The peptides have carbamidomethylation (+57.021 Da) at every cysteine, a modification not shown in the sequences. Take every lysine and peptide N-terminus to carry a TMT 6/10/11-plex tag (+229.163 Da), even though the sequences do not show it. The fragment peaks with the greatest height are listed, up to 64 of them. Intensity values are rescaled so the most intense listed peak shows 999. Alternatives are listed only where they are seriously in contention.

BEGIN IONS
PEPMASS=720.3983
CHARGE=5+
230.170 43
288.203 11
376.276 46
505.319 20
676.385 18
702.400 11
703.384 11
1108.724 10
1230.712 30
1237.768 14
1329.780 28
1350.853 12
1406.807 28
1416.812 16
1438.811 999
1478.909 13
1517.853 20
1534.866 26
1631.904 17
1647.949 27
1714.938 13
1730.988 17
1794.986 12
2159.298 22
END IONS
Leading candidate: SAELNKEVSTNTAM(ox)IQTSKTEITELR
Estimated confidence: 0.90
Modifications: oxidation on M14
Chemical formula: C144[13C]12H268N37[15N]3O53S
Monoisotopic mass: 3596.9540 Da
Error: +0.3 ppm
Backbone bonds with an ion: 10 of 25
Protein match: Keratin, type I cytoskeletal 13 (KRT13, P13646)
Peak identities: 288.203 y2, 1406.807 y10, 1534.866 y11, 1647.949 y12, 1794.986 y13, 1230.712 b7, 1329.780 b8, 1416.812 b9, 1517.853 b10, 1631.904 b11, 1730.988 y13-CH4SO, 1714.938 b12-H2O, 230.170 intact tag

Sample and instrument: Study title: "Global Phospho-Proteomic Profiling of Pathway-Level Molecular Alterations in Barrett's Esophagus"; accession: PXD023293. The sample was taken from Homo sapiens. Sample conditions: material: esophageal biopsy; multiplexed: Barrett's esophagus, paired adjacent normal and non-Barrett's control biopsies. The peptides come from proteins digested with trypsin. MS/MS acquired on Q Exactive HF-X. The software merged each recognised isotope cluster into one peak at charge 1.